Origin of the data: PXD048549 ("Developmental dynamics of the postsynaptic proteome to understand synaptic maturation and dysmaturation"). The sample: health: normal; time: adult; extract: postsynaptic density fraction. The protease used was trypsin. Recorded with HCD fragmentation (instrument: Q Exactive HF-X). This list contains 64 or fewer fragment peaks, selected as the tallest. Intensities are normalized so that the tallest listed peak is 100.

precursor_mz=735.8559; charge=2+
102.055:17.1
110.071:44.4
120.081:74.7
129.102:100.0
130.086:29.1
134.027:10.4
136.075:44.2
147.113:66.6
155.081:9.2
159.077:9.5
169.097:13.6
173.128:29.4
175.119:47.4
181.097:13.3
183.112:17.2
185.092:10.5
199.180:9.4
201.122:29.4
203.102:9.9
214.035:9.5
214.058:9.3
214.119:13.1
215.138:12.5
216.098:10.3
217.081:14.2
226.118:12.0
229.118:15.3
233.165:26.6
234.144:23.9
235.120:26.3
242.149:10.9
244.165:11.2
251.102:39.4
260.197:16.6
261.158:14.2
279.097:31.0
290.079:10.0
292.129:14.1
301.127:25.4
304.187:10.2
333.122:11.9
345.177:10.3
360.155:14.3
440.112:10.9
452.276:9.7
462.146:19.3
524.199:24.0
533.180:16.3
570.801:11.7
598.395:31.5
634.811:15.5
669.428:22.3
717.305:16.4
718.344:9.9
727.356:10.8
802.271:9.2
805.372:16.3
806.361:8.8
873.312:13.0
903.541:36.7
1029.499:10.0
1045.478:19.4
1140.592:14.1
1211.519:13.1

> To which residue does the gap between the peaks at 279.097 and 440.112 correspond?
The gap equals 161.015 and corresponds to cysteine (C) with carboxymethylation, which has a residue mass of 161.015.

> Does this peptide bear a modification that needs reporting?
Yes, namely carboxymethylation on C3.

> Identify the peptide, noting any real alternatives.
DYC[Carboxymethyl]QPHAPGALLK (99%)

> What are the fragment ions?
y1-H2O 129.10, y1 147.11, immonium H 110.07, immonium Y 136.08, a2 251.10, y9 903.54, y6 598.40, b2 279.10, y1-NH3 130.09, y7 669.43, y2 260.20, b11 1211.52, b7 873.31, int APG 226.12, b3 440.11, int GAL 242.15, y9^2+ 452.28